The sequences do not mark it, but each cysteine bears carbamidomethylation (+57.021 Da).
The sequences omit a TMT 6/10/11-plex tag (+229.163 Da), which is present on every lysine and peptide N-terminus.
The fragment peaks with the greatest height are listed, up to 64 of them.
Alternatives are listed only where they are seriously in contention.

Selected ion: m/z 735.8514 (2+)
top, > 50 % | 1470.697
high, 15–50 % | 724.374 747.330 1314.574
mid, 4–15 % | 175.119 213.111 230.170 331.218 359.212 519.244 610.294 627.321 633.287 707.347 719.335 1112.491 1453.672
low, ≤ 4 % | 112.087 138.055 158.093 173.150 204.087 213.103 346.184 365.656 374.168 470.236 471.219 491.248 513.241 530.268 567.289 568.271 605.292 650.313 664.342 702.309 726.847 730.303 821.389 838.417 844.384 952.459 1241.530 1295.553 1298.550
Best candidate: ECNNPPPSGGGR
Match confidence: near certain, 99%
Elemental formula: C56[13C]4H96N19[15N]O21S
Error: -0.1 ppm
Intensity explained: 76%
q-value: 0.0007
Organism: Homo sapiens
Neutral mass: 1469.688 Da
Peak annotations:
immonium R-NH3 112.087
y1-NH3 158.093
y1 175.119
intact tag 230.170
a1 331.218
y4 346.184
b1 359.212
a2 491.248
y6-NH3 513.241
b2 519.244
y6 530.268
a3 605.292
y7-NH3 610.294
y7 627.321
b3 633.287
y8-NH3 707.347
a4 719.335
y8 724.374
precursor-H2O++ 726.847
b4-NH3 730.303
b4 747.330
y9-NH3 821.389
y9 838.417
b5 844.384
y10 952.459
y11 1112.491
precursor 1470.697

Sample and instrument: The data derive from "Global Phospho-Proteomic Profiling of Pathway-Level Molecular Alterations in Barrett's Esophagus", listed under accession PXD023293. The sample material stems from Homo sapiens. Conditions of this sample: material: esophageal biopsy; multiplexed: Barrett's esophagus, paired adjacent normal and non-Barrett's control biopsies. Protease used: trypsin. Data acquired on Q Exactive HF-X. Multiply charged fragments may be listed at their singly charged m/z, since the data were charge-deconvoluted.